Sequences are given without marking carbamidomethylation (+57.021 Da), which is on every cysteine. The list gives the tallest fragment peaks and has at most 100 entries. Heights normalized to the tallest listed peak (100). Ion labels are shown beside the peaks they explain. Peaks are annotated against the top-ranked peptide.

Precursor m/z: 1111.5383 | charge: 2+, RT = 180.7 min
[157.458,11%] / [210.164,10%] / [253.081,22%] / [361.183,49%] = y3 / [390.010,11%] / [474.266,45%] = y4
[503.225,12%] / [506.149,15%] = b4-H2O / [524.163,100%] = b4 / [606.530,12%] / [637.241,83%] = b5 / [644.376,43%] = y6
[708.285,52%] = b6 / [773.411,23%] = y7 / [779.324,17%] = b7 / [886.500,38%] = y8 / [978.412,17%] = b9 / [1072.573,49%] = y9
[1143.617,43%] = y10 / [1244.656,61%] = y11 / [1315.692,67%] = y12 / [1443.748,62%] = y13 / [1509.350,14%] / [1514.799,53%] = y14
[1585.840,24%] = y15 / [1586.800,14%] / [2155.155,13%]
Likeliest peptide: (+43.01)-YDSDLAAQATAWIEGILGER (prob. 90%)
Chemical formula: C97H148N26O34
Calculated monoisotopic mass: 2221.0651 Da
Error: -1.4 ppm
Intensity explained: 88%
Source protein: Transgelin (NEMVEDRAFT_v1g161196, A7RPC0)
Taxon: Nematostella vectensis
Stretches of unproven order: Y1-D4, G15-I16, G18-R20

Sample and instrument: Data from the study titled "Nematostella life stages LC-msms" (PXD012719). The material is from Nematostella vectensis. Digestion protease: trypsin. The instrument was Q Exactive, and the fragmentation method was HCD.